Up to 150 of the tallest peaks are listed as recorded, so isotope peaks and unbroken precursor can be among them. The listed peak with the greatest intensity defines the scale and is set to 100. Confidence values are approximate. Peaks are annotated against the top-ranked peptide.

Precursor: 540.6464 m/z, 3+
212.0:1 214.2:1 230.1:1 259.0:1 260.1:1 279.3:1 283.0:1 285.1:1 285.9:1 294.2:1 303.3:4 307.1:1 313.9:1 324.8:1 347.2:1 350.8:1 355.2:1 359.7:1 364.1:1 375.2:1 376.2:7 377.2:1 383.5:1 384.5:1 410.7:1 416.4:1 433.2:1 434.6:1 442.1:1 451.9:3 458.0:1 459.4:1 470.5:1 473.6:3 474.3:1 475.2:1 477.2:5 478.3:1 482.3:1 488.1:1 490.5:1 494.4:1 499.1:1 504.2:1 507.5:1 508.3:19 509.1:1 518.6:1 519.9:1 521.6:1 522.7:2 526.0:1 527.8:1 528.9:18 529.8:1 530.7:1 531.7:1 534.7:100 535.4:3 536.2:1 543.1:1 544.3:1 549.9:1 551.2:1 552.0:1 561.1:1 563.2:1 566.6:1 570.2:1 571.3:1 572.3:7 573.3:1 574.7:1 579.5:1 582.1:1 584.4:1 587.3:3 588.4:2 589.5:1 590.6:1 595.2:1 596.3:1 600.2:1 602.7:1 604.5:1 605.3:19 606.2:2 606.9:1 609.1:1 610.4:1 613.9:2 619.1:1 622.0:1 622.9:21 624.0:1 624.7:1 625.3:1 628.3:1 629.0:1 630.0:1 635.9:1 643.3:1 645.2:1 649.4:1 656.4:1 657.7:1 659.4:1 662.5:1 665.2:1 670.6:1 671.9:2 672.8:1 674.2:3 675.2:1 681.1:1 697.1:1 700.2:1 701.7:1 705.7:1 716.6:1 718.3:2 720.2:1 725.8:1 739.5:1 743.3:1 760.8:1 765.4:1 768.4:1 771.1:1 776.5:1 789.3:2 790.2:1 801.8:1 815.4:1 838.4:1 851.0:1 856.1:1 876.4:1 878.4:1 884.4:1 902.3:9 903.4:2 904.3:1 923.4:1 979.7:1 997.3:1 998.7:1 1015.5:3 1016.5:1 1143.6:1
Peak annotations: 303.3 [y3(2+)]; 376.2 [y1]; 377.2 [y1 iso1]; 451.9 [b8(2+)]; 473.6 [y6(2+)]; 477.2 [y2]; 478.3 [y2 iso1]; 508.3 [b9(2+)]; 534.7 [prec-H2O(3+)]; 572.3 [b10(2+)]; 587.3 [y3-H2O]; 605.3 [y3]; 606.2 [y3 iso1]; 622.9 [b11(2+)]; 671.9 [y10-H2O(2+)]; 674.2 [b6]; 675.2 [b6 iso1]; 718.3 [y4]; 789.3 [b7]; 790.2 [b7 iso1]; 902.3 [b8]; 903.4 [b8 iso1]; 1015.5 [b9]; 1016.5 [b9 iso1]
Call: C[Carbamidomethyl]VSTLLDLIQTK[TMT6plex]
Posterior probability: 0.99
Other contenders: none close
Modified residues: carbamidomethylation on C1 and a TMT 6/10/11-plex tag on K12 | Calculated monoisotopic mass: 1618.9167 Da | Neutral mass: 1618.917 Da | Order not shown by the fragments: C1-L6

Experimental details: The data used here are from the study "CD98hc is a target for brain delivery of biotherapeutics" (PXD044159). This one is from Homo sapiens. Digest: trypsin. MS2 spectra: CID, acquired on Orbitrap Fusion. Fragment tolerance: 0.5 m/z.